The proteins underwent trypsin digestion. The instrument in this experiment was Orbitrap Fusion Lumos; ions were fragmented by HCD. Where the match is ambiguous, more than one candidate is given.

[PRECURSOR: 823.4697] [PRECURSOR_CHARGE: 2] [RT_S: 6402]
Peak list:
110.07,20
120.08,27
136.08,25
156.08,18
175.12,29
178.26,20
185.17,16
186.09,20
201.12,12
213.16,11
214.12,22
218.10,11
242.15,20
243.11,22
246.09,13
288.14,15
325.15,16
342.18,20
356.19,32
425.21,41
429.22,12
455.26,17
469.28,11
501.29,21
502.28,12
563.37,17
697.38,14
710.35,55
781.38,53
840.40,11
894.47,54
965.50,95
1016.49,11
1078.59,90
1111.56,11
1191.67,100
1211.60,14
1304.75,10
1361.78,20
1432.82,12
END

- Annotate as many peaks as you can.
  {"175.12": "y1", "425.21": "y3", "710.35": "y6", "781.38": "y7", "894.47": "y8", "965.50": "y9", "1078.59": "y10", "1191.67": "y11", "1304.75": "y12", "1361.78": "y13", "1432.82": "y14", "214.12": "b2", "342.18": "b4", "455.26": "b5", "325.15": "b4-NH3", "186.09": "int NA", "242.15": "int AGI", "243.11": "int NAG", "356.19": "int NAGI", "136.08": "immonium Y"}

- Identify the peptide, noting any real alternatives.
  * VNAGIILALAGLDYSR 99%

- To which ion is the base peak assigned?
  The ion at m/z 1191.67 is y11, corresponding to the last 11 residues (ILALAGLDYSR), charge 1+.